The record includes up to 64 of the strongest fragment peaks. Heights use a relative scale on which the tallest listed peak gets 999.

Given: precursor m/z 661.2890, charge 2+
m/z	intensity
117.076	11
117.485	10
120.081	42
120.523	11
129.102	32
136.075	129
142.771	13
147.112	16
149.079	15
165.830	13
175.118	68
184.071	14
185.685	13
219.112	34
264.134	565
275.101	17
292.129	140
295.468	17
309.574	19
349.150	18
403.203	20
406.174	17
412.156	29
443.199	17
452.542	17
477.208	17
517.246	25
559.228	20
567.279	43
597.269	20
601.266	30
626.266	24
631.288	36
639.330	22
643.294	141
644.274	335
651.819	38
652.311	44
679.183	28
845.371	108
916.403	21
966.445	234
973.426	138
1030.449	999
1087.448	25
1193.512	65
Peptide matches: {"[Carbamidomethyl]-AYGGAYDVM[Oxidation]SSK": "75%"}
Fragment assignments: y1-H2O = 129.102, Imm-Y = 136.075, y1 = 147.112, a2 = 264.134, b2 = 292.129, b3 = 349.150, b4 = 406.174, b5 = 477.208, y5 = 567.279, y7 = 845.371, y8 = 916.403, y10-CH4SO = 966.445, y9 = 973.426, y10 = 1030.449, y11 = 1193.512

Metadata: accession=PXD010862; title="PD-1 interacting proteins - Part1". Sample: Mus musculus. Sample details: material: CD4+ effector T cells; extract: Strep-Tactin affinity purification of PD-1 complexes. Digestion of the proteins employed trypsin. Acquired on Orbitrap Fusion Lumos. Multiply charged fragments may be listed at their singly charged m/z, since the data were charge-deconvoluted.